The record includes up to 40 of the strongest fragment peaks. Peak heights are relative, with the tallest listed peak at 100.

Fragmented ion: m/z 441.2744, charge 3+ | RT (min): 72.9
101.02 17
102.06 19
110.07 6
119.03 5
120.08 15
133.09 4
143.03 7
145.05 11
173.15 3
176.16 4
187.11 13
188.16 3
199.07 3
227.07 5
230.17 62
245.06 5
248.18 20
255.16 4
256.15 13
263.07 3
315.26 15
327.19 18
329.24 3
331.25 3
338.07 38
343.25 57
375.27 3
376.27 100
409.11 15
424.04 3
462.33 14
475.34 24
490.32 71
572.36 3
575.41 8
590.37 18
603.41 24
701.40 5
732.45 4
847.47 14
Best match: [TMT6plex]-LFIEDVK[TMT6plex]
Reliability: 0.99
Modifications: a TMT 6/10/11-plex tag on the N-terminus and a TMT 6/10/11-plex tag on K7
Matched intensity: 69%
Organism: Mus musculus
Precursor neutral mass: 1320.801 Da
Identified fragments: {"376.27": "y1", "475.34": "y2", "590.37": "y3", "343.25": "b1", "490.32": "b2", "603.41": "b3", "732.45": "b4", "847.47": "b5", "572.36": "y3-18", "701.40": "y4-18", "315.26": "a1", "462.33": "a2", "575.41": "a3", "102.06": "imm(E)", "120.08": "imm(F)", "230.17": "cleaved tag"}

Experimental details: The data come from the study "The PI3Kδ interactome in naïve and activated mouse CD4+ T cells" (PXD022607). The sample was prepared from Mus musculus. Sample conditions: material: CD4+ T cell blasts; extract: streptavidin affinity purification; mixed: p110δ-AviTag vs control pull-down, unstimulated vs TCR-stimulated. The peptides come from proteins digested with trypsin. Spectra were recorded on Q Exactive Plus using HCD fragmentation.